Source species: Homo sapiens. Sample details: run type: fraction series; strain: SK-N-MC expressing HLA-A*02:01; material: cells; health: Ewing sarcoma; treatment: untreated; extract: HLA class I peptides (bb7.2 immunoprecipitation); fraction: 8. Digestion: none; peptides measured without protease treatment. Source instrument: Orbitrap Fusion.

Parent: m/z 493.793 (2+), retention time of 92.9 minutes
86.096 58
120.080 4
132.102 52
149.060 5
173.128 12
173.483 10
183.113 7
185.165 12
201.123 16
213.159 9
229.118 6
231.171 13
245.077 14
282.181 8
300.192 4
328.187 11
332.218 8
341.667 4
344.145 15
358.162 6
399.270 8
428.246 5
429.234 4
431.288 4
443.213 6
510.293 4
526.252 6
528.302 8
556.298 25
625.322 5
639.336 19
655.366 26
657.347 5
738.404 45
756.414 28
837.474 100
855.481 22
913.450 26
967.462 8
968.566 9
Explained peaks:
- y1, 132.10
- y2, 231.17
- y3, 332.22
- y4, 431.29
- b2, 213.16
- b3, 328.19
- b5, 556.30
- b6, 655.37
- b7, 756.41
- b8, 855.48
- b7-H2O, 738.40
- b8-H2O, 837.47
- a2, 185.17
- a3, 300.19
- a5, 528.30
- int. VT-CO, 173.13
- int. VT-H2O, 183.11
- int. VT, 201.12
- int. LD, 229.12
- int. DE, 245.08
- int. DEV, 344.15
- int. LDE, 358.16
- int. EVVT, 429.23
- int. DEVV, 443.21
- immonium L/I, 86.10
Ranked matches:
#1 VLDEVVTVL, confident
Elemental formula: C45H79N9O15
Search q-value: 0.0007
Protein's organism: Homo sapiens
Neutral mass: 985.571 Da